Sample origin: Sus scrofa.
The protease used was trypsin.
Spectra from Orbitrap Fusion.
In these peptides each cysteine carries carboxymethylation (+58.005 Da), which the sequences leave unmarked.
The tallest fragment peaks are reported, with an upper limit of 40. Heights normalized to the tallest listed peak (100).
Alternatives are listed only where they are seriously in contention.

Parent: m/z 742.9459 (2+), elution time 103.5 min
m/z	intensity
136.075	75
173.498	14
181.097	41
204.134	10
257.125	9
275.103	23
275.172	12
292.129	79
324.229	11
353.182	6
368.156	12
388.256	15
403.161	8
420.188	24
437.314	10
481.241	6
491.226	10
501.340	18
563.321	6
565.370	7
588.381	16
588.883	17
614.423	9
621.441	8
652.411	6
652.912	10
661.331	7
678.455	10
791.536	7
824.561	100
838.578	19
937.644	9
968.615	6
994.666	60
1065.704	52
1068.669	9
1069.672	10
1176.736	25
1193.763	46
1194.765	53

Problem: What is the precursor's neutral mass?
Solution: Using (m/z − 1.00728) × 2, the mass is 1483.877 Da.

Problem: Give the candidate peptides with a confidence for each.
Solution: YQQAGLPLIILAGK (99%)

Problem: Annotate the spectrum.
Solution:
204.13  y2
275.17  y3
388.26  y4
501.34  y5
614.42  y6
824.56  y8
937.64  y9
994.67  y10
1065.70  y11
1193.76  y12
292.13  b2
420.19  b3
491.23  b4
661.33  b6
1176.74  y12-NH3
275.10  b2-NH3
403.16  b3-NH3
257.13  QQ internal
324.23  LPL internal
437.31  LPLI internal
136.08  imm(Y)
1194.77  y12 isotope

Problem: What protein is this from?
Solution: Cytoplasmic aconitate hydratase (ACO1, A0A8D1WH67), residues 759 to 772; number of other genes with the same peptide: 4.

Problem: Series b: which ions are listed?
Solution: b2, b3, b4 and b6.

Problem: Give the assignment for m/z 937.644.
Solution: What appears at m/z 937.644 is y9, namely the last 9 residues (LPLIILAGK), charge 1+.